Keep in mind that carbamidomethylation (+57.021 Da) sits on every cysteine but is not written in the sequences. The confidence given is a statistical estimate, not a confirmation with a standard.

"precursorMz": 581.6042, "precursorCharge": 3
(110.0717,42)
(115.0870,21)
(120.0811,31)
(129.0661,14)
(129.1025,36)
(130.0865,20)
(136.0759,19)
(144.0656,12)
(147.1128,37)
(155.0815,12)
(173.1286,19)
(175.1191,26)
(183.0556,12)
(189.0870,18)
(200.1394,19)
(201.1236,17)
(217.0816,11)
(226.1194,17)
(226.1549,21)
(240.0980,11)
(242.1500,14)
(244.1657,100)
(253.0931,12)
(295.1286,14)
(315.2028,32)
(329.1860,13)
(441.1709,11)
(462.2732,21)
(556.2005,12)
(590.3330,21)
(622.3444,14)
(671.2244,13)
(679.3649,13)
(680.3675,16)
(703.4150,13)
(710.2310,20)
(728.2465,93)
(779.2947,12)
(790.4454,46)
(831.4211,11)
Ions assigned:
- 110.0717: H immonium
- 120.0811: F immonium
- 129.1025: y1-H2O
- 130.0865: y1-NH3
- 147.1128: y1
- 155.0815: int. GP
- 173.1286: int. SL-CO
- 189.0870: a2
- 201.1236: int. SL
- 217.0816: b2
- 226.1194: int. PQ
- 226.1549: y2-H2O
- 242.1500: int. LQ
- 244.1657: y2
- 253.0931: int. HD
- 315.2028: y3
- 441.1709: b4
- 462.2732: y4
- 556.2005: b5
- 590.3330: y5
- 671.2244: b6
- 703.4150: y6
- 710.2310: b7-H2O
- 728.2465: b7
- 790.4454: y7
Plausible peptides: {"DTSHDDGPQSLQFAPK": 0.99}
Modified residues: none
Precursor error: +0.0 ppm
Bonds covered: 12 of 15
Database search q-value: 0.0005

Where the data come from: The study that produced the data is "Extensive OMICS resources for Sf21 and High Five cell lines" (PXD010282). The study's record names Spodoptera frugiperda and Trichoplusia ni. Sample conditions: strain: Sf21; material: cells; extract: tryptic peptides, high pH reversed-phase prefractionated; method: MaxQuant Andromeda peak list, HCD FTMS. Protease for the digest: trypsin. Note that fragments of known charge are reported as if singly charged.